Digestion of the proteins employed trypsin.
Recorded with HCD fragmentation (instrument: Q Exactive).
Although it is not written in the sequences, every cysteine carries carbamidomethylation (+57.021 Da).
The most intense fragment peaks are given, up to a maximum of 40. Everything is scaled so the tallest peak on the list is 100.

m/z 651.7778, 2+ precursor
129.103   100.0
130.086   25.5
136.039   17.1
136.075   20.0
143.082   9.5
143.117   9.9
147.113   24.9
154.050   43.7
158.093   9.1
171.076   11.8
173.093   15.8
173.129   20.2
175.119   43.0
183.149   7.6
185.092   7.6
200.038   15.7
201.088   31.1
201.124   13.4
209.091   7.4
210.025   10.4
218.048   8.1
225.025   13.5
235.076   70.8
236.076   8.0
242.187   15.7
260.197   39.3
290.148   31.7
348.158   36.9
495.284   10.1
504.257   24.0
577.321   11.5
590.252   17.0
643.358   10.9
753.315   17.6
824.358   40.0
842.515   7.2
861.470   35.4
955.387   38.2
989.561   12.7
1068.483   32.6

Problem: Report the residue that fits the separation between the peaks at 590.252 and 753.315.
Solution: The gap equals 163.063 and corresponds to tyrosine (Y), which has a residue mass of 163.063.

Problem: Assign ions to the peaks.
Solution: 136.08 [imm(Y)]; 158.09 [y1-NH3]; 171.08 [b2-CH4SO]; 175.12 [y1]; 235.08 [b2]; 290.15 [y2]; 348.16 [b3]; 590.25 [y5]; 753.32 [y6]; 824.36 [y7]; 955.39 [y8]; 1068.48 [y9]

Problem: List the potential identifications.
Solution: SM(ox)IMAYGQDDR
Reliability: 0.99
Alternatives: none in contention

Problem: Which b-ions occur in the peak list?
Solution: b2 and b3.

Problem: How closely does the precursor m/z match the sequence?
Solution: The calculated m/z is 651.7763, so the error is +2.3 ppm.